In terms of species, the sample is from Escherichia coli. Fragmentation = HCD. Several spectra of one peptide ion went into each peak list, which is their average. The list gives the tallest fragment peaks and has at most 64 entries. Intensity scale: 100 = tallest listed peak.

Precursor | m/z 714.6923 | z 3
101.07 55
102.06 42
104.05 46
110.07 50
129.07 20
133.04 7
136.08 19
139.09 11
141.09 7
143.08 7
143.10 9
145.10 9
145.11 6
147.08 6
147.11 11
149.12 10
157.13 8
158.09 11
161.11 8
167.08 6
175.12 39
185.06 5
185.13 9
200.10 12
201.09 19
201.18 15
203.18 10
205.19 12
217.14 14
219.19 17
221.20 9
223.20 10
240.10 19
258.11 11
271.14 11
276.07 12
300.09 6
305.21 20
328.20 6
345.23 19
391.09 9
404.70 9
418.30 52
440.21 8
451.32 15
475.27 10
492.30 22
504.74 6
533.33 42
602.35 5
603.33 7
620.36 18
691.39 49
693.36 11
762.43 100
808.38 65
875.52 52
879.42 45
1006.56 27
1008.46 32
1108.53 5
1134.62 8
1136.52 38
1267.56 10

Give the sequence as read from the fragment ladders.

The precursor's neutral mass is 2141.055 Da, given m/z 714.6923 and charge 3+.

Take water plus a proton (19.018) as the start and read the y series from the C-terminus:
y1 175.12: +156.10 = R
y3 345.23: +170.11 = a gap that could be A + V, or G + L/I
y4 492.30: +147.07 = F
y5 620.36: +128.06 = Q
y6 691.39: +71.03 = A
y7 762.43: +71.04 = A
y8 875.52: +113.09 = L/I
y9 1006.56: +131.04 = M
y10 1134.62: +128.06 = Q
Last y ion to MH+: 1007.44 = unidentified residues

Stepping through the b ions from the N-terminus, beginning from a proton (1.007):
b1 418.30: +417.29 = L/I with the terminal +304.21
b2 533.33: +115.03 = D
b ion 693.36: +160.03 = a gap that could be C + G
b ion 808.38: +115.02 = D
b ion 879.42: +71.04 = A
b ion 1008.46: +129.04 = E
b ion 1136.52: +128.06 = Q
b ion 1267.56: +131.04 = M

The steps fix [iTRAQ8plex]-LD<gap 160.03>DAEQMLAAQF<gap 170.11>R, where a mass stands for residues that they leave open. L stands for leucine or isoleucine, which have the same mass.

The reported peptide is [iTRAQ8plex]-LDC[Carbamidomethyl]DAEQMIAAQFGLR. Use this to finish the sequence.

160.03 Da is C[Carbamidomethyl], whose residues add up to 160.031.
170.11 Da is GL, whose residues add up to 170.106.
The peptide's calculated mass is 2141.055 Da.

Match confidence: confident, 99%
Identified fragments: 101.07 immonium Q, 102.06 immonium E, 104.05 immonium M, 133.04 immonium C(cam), 143.08 internal AA, 157.13 internal IA-CO, 158.09 y1-NH3, 175.12 y1, 185.13 internal IA, 200.10 internal AQ, 201.09 internal AE, 240.10 internal EQ-H2O, 258.11 internal EQ, 271.14 internal AAQ, 276.07 internal DC[Carbamidomethyl], 305.21 intact tag, 328.20 y3-NH3, 345.23 y3, 391.09 internal DC[Carbamidomethyl]D, 418.30 b1, 475.27 y4-NH3, 492.30 y4, 533.33 b2, 603.33 y5-NH3, 620.36 y5, 691.39 y6, 693.36 b3, 762.43 y7, 808.38 b4, 875.52 y8, 879.42 b5, 1006.56 y9, 1008.46 b6, 1108.53 a7, 1134.62 y10, 1136.52 b7, 1267.56 b8